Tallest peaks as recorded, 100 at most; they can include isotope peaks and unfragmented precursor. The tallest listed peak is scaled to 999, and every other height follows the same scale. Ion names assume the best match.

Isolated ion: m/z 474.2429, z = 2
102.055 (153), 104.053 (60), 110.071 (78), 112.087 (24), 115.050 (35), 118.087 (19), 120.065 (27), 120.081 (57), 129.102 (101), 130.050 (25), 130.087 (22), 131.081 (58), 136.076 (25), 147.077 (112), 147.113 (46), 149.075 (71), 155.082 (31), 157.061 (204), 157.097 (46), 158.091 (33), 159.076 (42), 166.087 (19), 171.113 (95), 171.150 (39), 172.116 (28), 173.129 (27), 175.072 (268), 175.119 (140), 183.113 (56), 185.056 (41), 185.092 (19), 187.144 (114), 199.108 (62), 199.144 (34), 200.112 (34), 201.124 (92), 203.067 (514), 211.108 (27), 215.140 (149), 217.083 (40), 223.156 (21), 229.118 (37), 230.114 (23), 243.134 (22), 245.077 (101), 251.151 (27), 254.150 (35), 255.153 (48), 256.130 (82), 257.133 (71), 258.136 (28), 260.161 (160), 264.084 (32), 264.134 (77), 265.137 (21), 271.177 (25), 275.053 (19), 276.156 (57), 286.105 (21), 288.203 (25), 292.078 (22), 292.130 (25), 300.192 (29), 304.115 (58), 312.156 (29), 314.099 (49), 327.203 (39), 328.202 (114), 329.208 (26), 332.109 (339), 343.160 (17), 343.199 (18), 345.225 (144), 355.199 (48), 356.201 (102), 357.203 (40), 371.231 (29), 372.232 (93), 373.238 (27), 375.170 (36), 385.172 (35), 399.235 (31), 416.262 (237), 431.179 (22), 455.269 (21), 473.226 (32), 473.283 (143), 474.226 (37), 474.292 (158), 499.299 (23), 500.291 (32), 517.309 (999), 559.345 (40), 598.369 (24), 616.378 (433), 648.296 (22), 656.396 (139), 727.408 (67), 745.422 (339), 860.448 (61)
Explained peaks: 102.055 immonium E, 112.087 immonium R-NH3, 158.091 y1-NH3, 171.113 int. GL, 172.116 int. GL isotope, 173.129 int. VT-CO, 175.072 a2, 175.119 y1, 183.113 int. VT-H2O, 185.056 b2-H2O, 201.124 int. VT, 203.067 b2, 211.108 int. EV-H2O, 217.083 int. DE-CO, 229.118 int. EV, 230.114 int. TAG, 245.077 int. DE, 271.177 y2-NH3, 288.203 y2, 304.115 a3, 314.099 b3-H2O, 328.202 y3-NH3, 329.208 y3-NH3 isotope, 332.109 b3, 343.199 int. TAGL, 345.225 y3, 399.235 y4-NH3, 416.262 y4, 431.179 b4, 499.299 y5-H2O, 517.309 y5, 598.369 y6-H2O, 616.378 y6, 727.408 y7-H2O, 745.422 y7, 860.448 y8
Putative peptide: SDEVTAGLR - 0.99
Monoisotopic mass: 946.4720 Da; Precursor mass error: -0.8 ppm; Bonds covered: 8 of 8; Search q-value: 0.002; Protein's organism: Homo sapiens; Termini: one end was not made by the enzyme; Order not fixed by the main ion series: none

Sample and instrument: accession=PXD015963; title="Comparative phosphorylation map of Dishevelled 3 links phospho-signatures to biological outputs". The sample was taken from Homo sapiens. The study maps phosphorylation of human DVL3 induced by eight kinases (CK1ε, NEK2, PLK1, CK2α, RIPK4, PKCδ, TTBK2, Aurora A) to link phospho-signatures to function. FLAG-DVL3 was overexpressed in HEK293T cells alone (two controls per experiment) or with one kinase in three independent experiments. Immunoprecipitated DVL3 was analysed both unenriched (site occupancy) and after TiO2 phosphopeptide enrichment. The sample: strain: HEK293T; material: cells, anti-FLAG immunoprecipitate (DVL3 gel band); genotype: FLAG-DVL3 overexpression; treatment: PLK1 co-expression; extract: unenriched digest. Digest: trypsin. MS2 spectra: HCD, acquired on LTQ Orbitrap Elite.